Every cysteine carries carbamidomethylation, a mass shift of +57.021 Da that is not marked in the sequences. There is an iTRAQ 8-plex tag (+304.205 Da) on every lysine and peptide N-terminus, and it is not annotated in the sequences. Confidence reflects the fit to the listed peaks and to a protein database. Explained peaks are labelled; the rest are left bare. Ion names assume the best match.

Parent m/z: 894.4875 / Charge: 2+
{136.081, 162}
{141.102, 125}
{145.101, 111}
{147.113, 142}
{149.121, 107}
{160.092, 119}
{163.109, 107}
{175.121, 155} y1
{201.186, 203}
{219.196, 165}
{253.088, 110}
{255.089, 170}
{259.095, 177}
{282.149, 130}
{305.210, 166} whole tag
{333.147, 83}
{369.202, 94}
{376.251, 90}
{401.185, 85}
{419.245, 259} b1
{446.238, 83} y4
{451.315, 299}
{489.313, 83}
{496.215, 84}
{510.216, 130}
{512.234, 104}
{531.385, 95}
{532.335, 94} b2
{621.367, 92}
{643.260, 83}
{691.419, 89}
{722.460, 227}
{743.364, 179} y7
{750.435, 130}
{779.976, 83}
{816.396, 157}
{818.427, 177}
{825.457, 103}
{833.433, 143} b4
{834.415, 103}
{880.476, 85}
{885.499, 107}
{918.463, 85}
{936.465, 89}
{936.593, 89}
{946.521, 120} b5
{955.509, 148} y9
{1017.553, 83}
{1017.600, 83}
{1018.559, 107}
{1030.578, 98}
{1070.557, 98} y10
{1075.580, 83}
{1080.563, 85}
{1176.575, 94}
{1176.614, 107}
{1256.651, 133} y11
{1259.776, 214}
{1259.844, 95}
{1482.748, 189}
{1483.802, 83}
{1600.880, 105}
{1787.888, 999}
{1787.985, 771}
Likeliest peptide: NLWDIVPAEVGDR
Certainty: probable
Also possible: none
Molecular formula: C73[13C]7H126N21[15N]O24
Calculated monoisotopic mass: 1786.9521 Da
Intensity explained: 17%
Cleavages seen: 8 of 12
Order not fixed by the main ion series: P7-E9, V10-D12

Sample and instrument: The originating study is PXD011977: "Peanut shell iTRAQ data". Species of origin: Arachis hypogaea. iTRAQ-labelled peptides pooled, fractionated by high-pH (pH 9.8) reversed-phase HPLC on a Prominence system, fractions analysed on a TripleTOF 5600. The sample: run type: fraction series; material: shell; extract: high-pH reversed-phase peptide fraction; itraq channels: mixed treatment conditions. Digestion was done with trypsin. MS used: TripleTOF 5600.